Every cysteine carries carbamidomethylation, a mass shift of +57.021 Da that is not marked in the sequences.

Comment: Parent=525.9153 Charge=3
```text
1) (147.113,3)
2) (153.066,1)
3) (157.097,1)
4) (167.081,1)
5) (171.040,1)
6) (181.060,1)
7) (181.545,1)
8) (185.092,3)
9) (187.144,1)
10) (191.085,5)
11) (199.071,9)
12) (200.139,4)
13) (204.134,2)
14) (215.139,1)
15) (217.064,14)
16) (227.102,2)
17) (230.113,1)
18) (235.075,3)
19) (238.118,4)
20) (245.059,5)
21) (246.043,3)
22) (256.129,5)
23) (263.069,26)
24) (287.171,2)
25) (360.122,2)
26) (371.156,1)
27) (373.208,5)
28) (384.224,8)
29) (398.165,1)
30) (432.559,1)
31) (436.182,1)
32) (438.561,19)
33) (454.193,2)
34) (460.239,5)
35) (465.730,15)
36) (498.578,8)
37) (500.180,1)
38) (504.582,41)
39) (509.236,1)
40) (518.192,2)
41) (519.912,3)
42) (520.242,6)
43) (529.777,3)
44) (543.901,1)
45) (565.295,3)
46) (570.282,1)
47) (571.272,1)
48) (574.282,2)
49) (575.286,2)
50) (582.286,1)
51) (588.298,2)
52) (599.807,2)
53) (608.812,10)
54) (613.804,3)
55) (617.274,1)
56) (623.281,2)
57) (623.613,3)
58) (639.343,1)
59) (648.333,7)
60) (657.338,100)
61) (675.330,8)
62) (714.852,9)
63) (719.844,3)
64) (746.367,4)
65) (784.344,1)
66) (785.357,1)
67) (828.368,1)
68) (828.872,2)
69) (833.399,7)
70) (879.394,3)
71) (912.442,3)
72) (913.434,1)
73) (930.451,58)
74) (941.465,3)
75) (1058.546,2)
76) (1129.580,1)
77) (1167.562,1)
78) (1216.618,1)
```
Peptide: M(+15.99)DPSAKPSASQSPEK
How sure: 99%
Other possibilities: -
Elemental formula: C64H106N18O26S
Monoisotopic mass: 1574.7246 Da
Backbone bonds with an ion: 13 of 14
Peak identities: 147.113 [y1]; 157.097 [int(PS-CO)]; 167.081 [int(PS-H2O)]; 185.092 [int(PS)]; 199.071 [b2-CH4SO]; 200.139 [int(AK)]; 227.102 [int(PE)]; 235.075 [a2]; 238.118 [int(PSA-H2O)]; 245.059 [b2-H2O]; 256.129 [int(PSA)]; 263.069 [b2]; 287.171 [int(SAK)]; 360.122 [b3]; 371.156 [int(DPSA)]; 373.208 [y3]; 384.224 [int(PSAK)]; 438.561 [y13+++]; 454.193 [b5-CH4SO]; 460.239 [y4]; 465.730 [y9++]; 500.180 [b5-H2O]; 504.582 [p-CH4SO+++]; 518.192 [b5]; 519.912 [p-H2O+++]; 520.242 [p-NH3+++]; 529.777 [y10++]; 565.295 [y11++]; 570.282 [y5-H2O]; 571.272 [y5-NH3]; 582.286 [b6-CH4SO]; 588.298 [y5]; 599.807 [y12-H2O++]; 608.812 [y12++]; 648.333 [y13-H2O++]; 657.338 [y13++]; 675.330 [y6]; 714.852 [y14++]; 746.367 [y7]; 833.399 [y8]; 912.442 [y9-H2O]; 913.434 [y9-NH3]; 930.451 [y9]; 1058.546 [y10]; 1129.580 [y11]; 1216.618 [y12]

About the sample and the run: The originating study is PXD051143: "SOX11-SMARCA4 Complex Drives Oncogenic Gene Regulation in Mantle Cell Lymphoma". The origin of the sample is Homo sapiens. Experimental condition: strain: JVM2; material: nuclear protein extract; genotype: BioID2-SOX11 fusion; treatment: doxycycline 0.1 ug/mL and biotin 50 uM; time: 24 h; extract: streptavidin pull-down of biotinylated proteins. Proteins were cut into peptides with trypsin. The instrument in this experiment was Orbitrap Fusion Lumos; ions were fragmented by HCD.